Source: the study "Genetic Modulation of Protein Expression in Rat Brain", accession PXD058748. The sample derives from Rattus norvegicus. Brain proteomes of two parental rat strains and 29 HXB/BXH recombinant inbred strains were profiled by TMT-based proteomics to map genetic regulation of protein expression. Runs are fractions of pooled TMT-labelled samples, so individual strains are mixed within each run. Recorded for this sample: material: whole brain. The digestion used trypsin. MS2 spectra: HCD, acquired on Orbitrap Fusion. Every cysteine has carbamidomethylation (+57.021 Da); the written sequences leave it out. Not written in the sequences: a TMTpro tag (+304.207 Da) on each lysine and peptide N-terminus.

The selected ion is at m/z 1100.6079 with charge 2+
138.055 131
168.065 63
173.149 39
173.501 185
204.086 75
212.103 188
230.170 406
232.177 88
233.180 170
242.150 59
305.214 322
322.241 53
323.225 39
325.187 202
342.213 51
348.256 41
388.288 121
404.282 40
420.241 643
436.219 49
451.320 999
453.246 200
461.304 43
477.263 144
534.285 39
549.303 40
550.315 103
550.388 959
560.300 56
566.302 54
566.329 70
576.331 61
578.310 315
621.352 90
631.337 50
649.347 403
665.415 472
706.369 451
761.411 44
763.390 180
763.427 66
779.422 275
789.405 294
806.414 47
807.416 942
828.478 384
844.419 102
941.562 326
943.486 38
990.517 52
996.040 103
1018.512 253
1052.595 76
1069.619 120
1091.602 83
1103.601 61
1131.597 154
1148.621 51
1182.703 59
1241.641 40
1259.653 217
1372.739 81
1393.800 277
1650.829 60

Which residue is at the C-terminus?
Lysine [K].

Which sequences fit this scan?
DGTAGTPNLQLYDVK [almost certain]

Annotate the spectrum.
212.10 is int PN, 242.15 is int LQ, 305.21 is whole tag, 325.19 is int PNL, 420.24 is b(1), 451.32 is y(1), 453.25 is int PNLQ, 477.26 is b(2), 550.32 is a(3), 550.39 is y(2), 560.30 is b(3)-H2O, 566.33 is int PNLQL, 578.31 is b(3), 621.35 is a(4), 631.34 is b(4)-H2O, 649.35 is b(4), 665.42 is y(3), 706.37 is b(5), 779.42 is a(6), 789.41 is b(6)-H2O, 807.42 is b(6), 828.48 is y(4), 941.56 is y(5), 990.52 is a(8), 1018.51 is b(8), 1052.60 is y(6)-NH3, 1069.62 is y(6), 1091.60 is prec-H2O++, 1103.60 is a(9), 1131.60 is b(9), 1182.70 is y(7), 1241.64 is b(10)-H2O, 1259.65 is b(10), 1372.74 is b(11), 1393.80 is y(9), 1650.83 is b(13)